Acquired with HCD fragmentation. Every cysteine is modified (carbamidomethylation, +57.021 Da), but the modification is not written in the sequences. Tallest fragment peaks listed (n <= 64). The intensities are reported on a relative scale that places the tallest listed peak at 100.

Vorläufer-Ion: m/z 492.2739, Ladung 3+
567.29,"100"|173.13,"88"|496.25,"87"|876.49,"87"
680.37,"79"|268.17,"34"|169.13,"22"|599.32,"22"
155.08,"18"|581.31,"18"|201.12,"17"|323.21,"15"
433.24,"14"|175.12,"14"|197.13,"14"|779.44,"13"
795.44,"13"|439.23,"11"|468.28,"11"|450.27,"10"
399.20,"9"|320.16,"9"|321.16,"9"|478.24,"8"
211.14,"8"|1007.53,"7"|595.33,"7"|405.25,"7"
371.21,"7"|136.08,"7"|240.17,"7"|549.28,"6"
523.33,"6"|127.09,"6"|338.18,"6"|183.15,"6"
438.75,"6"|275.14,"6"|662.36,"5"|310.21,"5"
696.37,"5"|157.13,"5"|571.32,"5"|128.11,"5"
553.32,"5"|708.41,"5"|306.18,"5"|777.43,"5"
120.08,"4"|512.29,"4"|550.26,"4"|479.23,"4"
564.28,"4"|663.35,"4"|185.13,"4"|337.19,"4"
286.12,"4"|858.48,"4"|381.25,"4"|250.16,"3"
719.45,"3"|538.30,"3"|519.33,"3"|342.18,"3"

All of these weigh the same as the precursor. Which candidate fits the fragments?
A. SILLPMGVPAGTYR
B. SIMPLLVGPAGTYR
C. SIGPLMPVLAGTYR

C. How many b and y ions match? 7 for A, 6 for B and 15 for C.

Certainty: 0.99
Annotated peaks:
mz,ion
127.09,int(GP-28)
136.08,immonium Y
155.08,int(GP)
157.13,int(LA-28)
169.13,int(PV-28)
173.13,a2
175.12,y1
183.15,int(PL-28)
185.13,int(LA)
197.13,int(PV)
201.12,b2
211.14,int(PL)
268.17,int(IGP)
275.14,y5-18^2
310.21,int(PVL)
321.16,y2-17
337.19,b4-18
338.18,y2
342.18,int(PLM)
381.25,int(IGPL)
399.20,int(GPLM)
438.75,y8^2
439.23,y3
450.27,b5-18
468.28,b5
478.24,y4-18
479.23,y4-17
496.25,y4
538.30,int(PLMPV)
549.28,y5-18
550.26,y5-17
567.29,y5
571.32,a6
581.31,b6-18
599.32,b6
662.36,y6-18
680.37,y6
696.37,b7
777.43,b8-18
779.44,y7
795.44,b8
858.48,y8-18
876.49,y8
1007.53,y9